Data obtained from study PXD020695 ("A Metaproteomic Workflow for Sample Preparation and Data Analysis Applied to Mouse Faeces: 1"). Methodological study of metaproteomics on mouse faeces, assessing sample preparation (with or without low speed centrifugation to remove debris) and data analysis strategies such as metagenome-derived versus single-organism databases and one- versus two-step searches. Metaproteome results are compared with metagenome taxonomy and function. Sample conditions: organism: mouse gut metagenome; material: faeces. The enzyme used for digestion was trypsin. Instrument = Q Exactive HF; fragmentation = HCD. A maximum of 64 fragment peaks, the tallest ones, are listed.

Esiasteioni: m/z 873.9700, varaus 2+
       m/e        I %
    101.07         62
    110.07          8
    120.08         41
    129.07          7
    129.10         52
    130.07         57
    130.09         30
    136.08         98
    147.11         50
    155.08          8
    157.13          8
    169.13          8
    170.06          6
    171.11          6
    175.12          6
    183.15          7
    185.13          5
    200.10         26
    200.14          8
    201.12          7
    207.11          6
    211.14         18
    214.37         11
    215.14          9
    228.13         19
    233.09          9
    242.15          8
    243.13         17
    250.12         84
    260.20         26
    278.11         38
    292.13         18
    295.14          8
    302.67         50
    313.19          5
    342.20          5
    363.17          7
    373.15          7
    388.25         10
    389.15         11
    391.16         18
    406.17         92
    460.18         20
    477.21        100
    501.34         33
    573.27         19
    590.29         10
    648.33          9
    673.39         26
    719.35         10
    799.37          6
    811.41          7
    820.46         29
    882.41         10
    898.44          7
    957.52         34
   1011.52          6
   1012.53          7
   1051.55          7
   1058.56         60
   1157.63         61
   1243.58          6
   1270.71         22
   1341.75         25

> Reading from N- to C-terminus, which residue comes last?
Lysine, i.e. K.

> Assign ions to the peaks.
147.11 y1 +K | 260.20 y2 +L | 388.25 y4 +GA | 501.34 y5 +L | 673.39 y7 +GD | 820.46 y8 +F | 957.52 y9 +H | 1058.56 y10 +T | 1157.63 y11 +V | 1270.71 y12 +I | 1341.75 y13 +A | 278.11 b2 +NY | 406.17 b3 +Q | 477.21 b4 +A | 590.29 b5 +I | 129.10 y1-H2O | 130.09 y1-NH3 | 389.15 b3-NH3 | 460.18 b4-NH3 | 573.27 b5-NH3 | 250.12 a2 | 129.07 internal GA | 157.13 internal AI-CO | 171.11 internal LG | 185.13 internal AI | 200.10 internal QA | 201.12 internal VT | 242.15 internal LGA | 292.13 internal YQ | 313.19 internal QAI | 363.17 internal YQA | 101.07 Imm-Q | 110.07 Imm-H | 120.08 Imm-F | 136.08 Imm-Y

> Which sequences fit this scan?
NYQAIVTHFGDLGALK (prob. 90%)

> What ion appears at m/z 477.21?
The signal at m/z 477.21 is annotated b4: the first 4 residues (NYQA), charge 1+.

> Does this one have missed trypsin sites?
Missed sites: 0.

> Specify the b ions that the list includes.
b2, b3, b4 and b5.